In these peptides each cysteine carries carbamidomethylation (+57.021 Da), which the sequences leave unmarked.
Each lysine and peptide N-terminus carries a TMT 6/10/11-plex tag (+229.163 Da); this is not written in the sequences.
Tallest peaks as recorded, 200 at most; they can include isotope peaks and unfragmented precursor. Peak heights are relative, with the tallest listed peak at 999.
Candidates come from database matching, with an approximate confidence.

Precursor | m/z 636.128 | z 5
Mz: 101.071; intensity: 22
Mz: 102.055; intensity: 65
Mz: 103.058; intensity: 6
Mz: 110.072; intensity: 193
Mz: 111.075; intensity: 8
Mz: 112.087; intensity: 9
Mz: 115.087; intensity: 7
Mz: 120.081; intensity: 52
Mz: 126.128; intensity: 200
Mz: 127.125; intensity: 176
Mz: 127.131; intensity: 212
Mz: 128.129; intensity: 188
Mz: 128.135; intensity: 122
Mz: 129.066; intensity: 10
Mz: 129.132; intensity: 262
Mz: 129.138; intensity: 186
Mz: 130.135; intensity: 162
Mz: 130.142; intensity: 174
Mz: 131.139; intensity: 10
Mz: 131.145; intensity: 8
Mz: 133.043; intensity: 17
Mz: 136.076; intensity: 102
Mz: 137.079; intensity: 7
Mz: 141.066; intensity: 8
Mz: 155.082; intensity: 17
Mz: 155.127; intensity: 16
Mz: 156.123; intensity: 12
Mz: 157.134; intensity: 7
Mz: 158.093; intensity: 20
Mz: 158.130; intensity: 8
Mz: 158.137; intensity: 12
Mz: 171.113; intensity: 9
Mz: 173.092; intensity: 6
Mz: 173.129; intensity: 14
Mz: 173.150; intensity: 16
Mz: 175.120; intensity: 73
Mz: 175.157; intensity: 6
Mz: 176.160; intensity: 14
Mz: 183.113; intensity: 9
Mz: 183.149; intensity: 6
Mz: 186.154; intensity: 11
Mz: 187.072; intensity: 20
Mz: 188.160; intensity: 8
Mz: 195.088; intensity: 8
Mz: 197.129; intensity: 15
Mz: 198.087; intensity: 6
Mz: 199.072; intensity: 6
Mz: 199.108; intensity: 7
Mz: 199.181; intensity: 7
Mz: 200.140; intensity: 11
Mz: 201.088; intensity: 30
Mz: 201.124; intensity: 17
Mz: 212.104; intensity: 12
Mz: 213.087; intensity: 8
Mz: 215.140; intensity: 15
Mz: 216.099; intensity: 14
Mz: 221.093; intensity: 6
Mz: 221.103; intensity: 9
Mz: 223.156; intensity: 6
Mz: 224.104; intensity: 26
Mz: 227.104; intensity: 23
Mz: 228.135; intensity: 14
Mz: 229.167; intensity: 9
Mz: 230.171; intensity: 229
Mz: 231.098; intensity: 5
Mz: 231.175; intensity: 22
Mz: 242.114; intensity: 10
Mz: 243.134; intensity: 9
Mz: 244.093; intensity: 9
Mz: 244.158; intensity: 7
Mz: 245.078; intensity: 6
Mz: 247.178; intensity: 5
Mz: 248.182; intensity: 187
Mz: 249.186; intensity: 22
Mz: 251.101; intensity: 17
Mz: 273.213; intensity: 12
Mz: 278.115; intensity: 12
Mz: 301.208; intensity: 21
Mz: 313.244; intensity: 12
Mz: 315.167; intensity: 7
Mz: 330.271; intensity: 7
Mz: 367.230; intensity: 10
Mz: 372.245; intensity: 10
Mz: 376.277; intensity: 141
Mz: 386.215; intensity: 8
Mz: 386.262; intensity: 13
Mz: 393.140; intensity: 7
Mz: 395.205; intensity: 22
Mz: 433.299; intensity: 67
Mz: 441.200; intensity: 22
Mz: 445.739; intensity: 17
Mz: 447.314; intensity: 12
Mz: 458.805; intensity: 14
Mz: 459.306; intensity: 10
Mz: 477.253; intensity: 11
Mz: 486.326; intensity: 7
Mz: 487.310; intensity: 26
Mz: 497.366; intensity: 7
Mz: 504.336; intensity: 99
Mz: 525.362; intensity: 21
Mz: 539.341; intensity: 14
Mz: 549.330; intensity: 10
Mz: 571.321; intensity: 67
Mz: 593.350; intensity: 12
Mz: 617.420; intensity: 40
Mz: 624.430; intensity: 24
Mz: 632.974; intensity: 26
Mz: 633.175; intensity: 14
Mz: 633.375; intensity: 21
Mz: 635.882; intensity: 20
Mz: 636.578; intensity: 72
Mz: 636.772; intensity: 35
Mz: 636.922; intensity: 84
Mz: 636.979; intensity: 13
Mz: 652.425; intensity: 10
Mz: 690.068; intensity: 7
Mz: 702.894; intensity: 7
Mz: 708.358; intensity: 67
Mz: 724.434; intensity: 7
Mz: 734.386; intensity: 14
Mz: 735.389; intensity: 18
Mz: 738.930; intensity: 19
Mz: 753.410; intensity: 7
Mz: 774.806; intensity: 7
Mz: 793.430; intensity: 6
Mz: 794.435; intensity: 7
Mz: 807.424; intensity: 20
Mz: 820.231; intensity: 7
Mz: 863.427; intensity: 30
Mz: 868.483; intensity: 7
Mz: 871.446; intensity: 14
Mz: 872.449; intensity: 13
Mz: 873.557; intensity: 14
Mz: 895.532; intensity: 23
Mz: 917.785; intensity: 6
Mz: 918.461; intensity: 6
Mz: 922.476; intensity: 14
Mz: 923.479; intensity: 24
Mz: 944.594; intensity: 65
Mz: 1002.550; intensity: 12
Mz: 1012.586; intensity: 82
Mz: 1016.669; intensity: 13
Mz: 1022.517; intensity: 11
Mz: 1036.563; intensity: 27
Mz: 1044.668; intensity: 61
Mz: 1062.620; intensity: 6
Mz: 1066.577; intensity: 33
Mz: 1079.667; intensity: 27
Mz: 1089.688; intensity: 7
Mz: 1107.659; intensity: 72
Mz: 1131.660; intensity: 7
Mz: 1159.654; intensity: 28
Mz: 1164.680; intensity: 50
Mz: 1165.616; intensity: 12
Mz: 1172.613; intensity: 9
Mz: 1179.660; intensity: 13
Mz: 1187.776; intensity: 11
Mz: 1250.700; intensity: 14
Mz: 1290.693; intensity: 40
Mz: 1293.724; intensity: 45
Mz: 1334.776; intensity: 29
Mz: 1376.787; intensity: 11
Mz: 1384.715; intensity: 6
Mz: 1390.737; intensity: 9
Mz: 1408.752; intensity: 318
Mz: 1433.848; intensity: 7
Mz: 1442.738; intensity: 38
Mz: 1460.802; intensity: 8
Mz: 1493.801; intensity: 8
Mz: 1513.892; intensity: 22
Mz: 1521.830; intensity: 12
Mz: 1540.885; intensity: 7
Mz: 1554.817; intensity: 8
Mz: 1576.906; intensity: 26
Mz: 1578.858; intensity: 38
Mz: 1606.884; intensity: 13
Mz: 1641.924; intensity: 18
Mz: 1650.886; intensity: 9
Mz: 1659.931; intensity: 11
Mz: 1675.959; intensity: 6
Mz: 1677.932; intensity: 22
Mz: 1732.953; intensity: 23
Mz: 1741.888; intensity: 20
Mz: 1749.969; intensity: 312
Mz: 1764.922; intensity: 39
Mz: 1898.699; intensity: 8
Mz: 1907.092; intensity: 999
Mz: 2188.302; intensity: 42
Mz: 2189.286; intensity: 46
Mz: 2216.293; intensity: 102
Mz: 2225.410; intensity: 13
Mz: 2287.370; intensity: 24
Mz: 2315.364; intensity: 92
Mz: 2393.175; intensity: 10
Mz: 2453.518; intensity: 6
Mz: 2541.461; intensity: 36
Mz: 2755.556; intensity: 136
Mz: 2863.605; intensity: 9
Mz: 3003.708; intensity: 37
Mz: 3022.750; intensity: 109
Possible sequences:
  AKTGGAYGEDLGADYNLSQVCDGK [high]
Molecular formula: C128[13C]12H221N32[15N]3O46S | Theoretical neutral mass: 3175.6064 Da | Bonds covered: 15 of 23 | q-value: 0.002 | Protein match: Fatty acid synthase (FASN, P49327) | Protein positions: 2448-2471 | Taxon: Homo sapiens
Matched peaks:
101.07 → imm Q
102.06 → imm E
103.06 → imm E iso1
126.13 → reporter ion
127.13 → reporter ion
127.13 → reporter ion
128.13 → reporter ion
128.14 → reporter ion
129.13 → reporter ion
129.14 → reporter ion
130.14 → reporter ion
130.14 → reporter ion
131.14 → reporter ion
131.15 → reporter ion
133.04 → imm C(cam)
136.08 → imm Y
137.08 → imm Y iso1
198.09 → TGG-18 internal
216.10 → TGG internal
230.17 → cleaved tag
231.18 → cleaved tag iso1
244.09 → GAD internal
273.21 → a1
301.21 → b1
315.17 → NLS internal
376.28 → y1
393.14 → DYN internal
433.30 → y2
708.36 → y4
807.42 → y5
873.56 → b5
918.46 → y6-17
944.59 → b6
1022.52 → y7
1079.67 → a7
1107.66 → b7
1164.68 → b8
1293.72 → b9
1390.74 → b10-18
1408.75 → b10
1521.83 → b11
1578.86 → b12
1764.92 → b14

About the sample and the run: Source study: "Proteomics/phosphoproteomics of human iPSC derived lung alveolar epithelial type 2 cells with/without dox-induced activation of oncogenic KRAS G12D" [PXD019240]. Sample from Homo sapiens. The sample: strain: iPSC line with NKX2-1 GFP and SFTPC tdTomato reporters; material: iPSC-derived alveolar epithelial type 2 cells; genotype: doxycycline-inducible KRAS G12D in AAVS1; extract: whole proteome; tmt mix: doxycycline vs vehicle. Protease used: trypsin. Instrument = Q Exactive HF-X. Peaks come from MaxQuant's processed lists, in which most multiply charged fragments are given as 1+.